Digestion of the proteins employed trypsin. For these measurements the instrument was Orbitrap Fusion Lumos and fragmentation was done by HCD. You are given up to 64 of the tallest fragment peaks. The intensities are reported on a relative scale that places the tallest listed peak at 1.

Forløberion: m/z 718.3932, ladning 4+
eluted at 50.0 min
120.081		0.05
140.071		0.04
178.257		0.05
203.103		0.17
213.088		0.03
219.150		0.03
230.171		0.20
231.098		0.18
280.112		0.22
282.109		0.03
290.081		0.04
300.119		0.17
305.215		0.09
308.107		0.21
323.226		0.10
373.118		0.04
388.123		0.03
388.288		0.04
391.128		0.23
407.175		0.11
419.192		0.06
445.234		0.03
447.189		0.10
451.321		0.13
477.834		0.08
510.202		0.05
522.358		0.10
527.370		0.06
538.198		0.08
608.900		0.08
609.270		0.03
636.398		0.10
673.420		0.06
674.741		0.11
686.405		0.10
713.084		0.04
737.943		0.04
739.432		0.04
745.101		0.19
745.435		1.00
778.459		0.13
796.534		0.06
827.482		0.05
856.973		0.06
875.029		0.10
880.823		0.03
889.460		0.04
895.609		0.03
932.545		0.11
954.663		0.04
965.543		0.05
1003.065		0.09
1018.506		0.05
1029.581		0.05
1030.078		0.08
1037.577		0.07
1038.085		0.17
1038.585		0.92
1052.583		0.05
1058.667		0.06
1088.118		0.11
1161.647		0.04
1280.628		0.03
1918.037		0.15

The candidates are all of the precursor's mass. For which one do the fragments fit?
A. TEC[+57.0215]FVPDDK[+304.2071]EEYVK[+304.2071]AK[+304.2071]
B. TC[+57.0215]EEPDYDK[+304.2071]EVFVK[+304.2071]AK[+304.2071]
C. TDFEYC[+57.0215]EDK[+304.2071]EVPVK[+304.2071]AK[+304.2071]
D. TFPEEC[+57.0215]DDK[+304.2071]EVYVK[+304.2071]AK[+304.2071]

A, peptide TEC[+57.0215]FVPDDK[+304.2071]EEYVK[+304.2071]AK[+304.2071]. Matched b and y ions per candidate: 18 for A, 7 for B, 5 for C and 6 for D.

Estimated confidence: firm, 99%
Labelled peaks:
m/z 120.081: imm(F)
m/z 203.103: a2
m/z 213.088: b2-H2O
m/z 231.098: b2
m/z 305.215: intact tag
m/z 373.118: b3-H2O
m/z 391.128: b3
m/z 407.175: int. C[+57.0215]FV
m/z 451.321: y1
m/z 477.834: y3 2+
m/z 510.202: a4
m/z 522.358: y2
m/z 527.370: y4 2+
m/z 538.198: b4
m/z 608.900: y5 2+
m/z 636.398: y8 3+
m/z 673.420: y6 2+
m/z 674.741: y9 3+
m/z 713.084: y10 3+
m/z 737.943: y7 2+
m/z 745.435: y11 3+
m/z 778.459: y12 3+
m/z 827.482: y13 3+
m/z 880.823: y14 3+
m/z 889.460: int. PDDK[+304.2071]E
m/z 954.663: y3
m/z 1018.506: int. PDDK[+304.2071]EE